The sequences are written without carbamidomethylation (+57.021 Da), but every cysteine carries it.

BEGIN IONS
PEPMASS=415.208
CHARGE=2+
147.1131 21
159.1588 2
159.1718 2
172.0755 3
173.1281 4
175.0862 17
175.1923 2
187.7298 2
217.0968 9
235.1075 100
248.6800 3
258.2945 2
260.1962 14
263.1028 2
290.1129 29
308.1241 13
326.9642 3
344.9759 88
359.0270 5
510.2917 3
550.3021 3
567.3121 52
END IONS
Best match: DFGSYLK (fairly high)
Formula: C39H56N8O12
Theoretical neutral mass: 828.4018 Da
Cleavages seen: 4 of 6
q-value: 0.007
Source protein: DNA repair protein brc-2 (brc-2, G5EG86)
Protein positions: 373-379
Order taken from the database: D1-F2, S4-Y5
Annotated peaks: a2 = 235.1075, y5 = 567.3121, int(GSY-18) = 290.1129, y1 = 147.1131, y2 = 260.1962, int(GSY) = 308.1241, y4 = 510.2917, b2 = 263.1028

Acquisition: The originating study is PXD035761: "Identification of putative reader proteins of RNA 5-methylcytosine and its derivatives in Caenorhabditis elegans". The biological material was derived from Caenorhabditis elegans. Sample conditions: material: whole worm lysate, RNA bait pulldown; time: gravid adult; medium: NGM plates with E. coli HB101. Digest: trypsin. The spectra were recorded on Q Exactive. Fragment m/z values are singly charged equivalents where a charge could be assigned, and as recorded otherwise.